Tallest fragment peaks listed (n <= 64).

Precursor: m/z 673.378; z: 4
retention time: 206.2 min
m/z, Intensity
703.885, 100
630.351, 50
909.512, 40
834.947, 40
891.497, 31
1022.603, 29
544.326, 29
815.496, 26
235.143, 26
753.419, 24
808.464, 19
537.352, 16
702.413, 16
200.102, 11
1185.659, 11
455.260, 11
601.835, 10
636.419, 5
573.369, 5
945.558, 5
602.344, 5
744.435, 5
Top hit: ARPLVVGDTIYVFGN[Deamidated]SGKLEALTIR
Conf.: 0.80
Competing matches: ARPLVVGDTIYVFGN[Deamidated]SGKLEALTLR [0.15]
Leucine and isoleucine cannot be told apart here.
What each peak is (top candidate):
ion	m/z
y5	573.369
y6	702.413
y7	815.496
y10²⁺	544.326
y11²⁺	601.835
y12²⁺	630.351
y13²⁺	703.885
y14²⁺	753.419
y15²⁺	834.947
y16²⁺	891.497
b5	537.352
b6	636.419
b8	808.464
b9	909.512
b9²⁺	455.260
b10	1022.603
b11	1185.659

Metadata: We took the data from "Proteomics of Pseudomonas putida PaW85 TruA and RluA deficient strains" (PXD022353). Organism: Pseudomonas putida KT2440. Experimental condition: strain: PaW85 (KT2440 isogenic); material: whole cells; genotype: rluA deletion; medium: M9 glucose + casamino acids; time: mid-log phase. Digestion enzyme: trypsin. These spectra were measured on LTQ Orbitrap XL.